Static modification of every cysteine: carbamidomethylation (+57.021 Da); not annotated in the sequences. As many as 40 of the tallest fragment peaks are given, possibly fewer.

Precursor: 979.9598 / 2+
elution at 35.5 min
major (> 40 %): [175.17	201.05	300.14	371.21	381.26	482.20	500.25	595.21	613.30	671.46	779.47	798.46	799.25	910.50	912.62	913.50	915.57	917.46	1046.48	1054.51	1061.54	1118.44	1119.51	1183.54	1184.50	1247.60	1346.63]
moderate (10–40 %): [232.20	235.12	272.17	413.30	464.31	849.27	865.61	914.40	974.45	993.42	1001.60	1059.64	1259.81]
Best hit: AEIGELVEGSGGGSSTM(ox)PHK - secure, 99%
Modified residues: oxidation on M17 | Calculated mass: 1957.9051 Da | Mass error: -0.0 ppm | Share of listed intensity explained: 38% | Bonds covered: 10 of 19 | Source protein: 3-carboxy-cis,cis-muconate cycloisomerase (MSMEI_2541, I7G8W1) | Taxon: Mycolicibacterium smegmatis | Precursor neutral mass: 1957.905 Da
Peak annotations: 201.05 -> b2; 371.21 -> b4; 381.26 -> y3; 482.20 -> b5-H2O; 500.25 -> b5; 613.30 -> b6; 917.46 -> y9; 974.45 -> y10; 1061.54 -> y11; 1118.44 -> y12; 1119.51 -> y12 isotope; 1247.60 -> y13; 1346.63 -> y14

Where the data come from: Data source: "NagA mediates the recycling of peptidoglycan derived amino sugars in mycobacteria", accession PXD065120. Taxon: Mycolicibacterium smegmatis. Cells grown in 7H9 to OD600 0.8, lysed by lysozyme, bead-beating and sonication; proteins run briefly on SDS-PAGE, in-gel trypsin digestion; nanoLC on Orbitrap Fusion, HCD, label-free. Digest: trypsin. Spectra were acquired on Orbitrap Fusion. Fragment masses are of low resolution, good to about 0.5 m/z.